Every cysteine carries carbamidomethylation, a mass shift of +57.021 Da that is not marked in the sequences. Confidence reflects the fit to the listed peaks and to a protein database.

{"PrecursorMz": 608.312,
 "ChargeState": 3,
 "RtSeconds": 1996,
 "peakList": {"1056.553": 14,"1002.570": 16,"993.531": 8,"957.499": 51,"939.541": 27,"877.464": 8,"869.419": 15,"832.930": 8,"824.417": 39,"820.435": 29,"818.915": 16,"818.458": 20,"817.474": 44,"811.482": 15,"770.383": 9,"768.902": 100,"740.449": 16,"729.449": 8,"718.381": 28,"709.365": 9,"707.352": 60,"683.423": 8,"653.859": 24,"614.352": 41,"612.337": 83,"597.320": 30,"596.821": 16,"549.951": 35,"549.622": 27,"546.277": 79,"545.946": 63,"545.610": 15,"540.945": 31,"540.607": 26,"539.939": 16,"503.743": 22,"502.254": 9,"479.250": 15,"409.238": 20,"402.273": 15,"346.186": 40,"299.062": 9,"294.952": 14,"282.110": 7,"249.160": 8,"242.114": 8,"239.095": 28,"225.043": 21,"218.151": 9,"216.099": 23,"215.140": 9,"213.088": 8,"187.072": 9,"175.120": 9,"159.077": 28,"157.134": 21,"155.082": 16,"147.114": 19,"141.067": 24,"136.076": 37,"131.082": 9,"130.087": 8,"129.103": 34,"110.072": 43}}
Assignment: ASQTELHVHIVFDGNR
Confidence in the match: 99%
Alternatives: none
Elemental formula: C79H123N25O25; Theoretical neutral mass: 1821.9122 Da; Share of listed intensity explained: 37%; Organism: Homo sapiens; Measured neutral mass: 1821.914 Da; Order taken from the database: A1-S2, V11-D13, G14-N15
Labelled peaks:
175.120	y1
346.186	y3
707.352	y6
820.435	y7
957.499	y8
479.250	y8++
1056.553	y9
597.320	y10++
653.859	y11++
718.381	y12++
768.902	y13++
832.930	y14++
159.077	b2
502.254	b9++
709.365	y12-H2O++
824.417	y14-NH3++
141.067	b2-H2O
131.082	a2
110.072	imm H

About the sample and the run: Source species: Homo sapiens. Enzymatic digestion was performed using trypsin. The fragmentation method was HCD.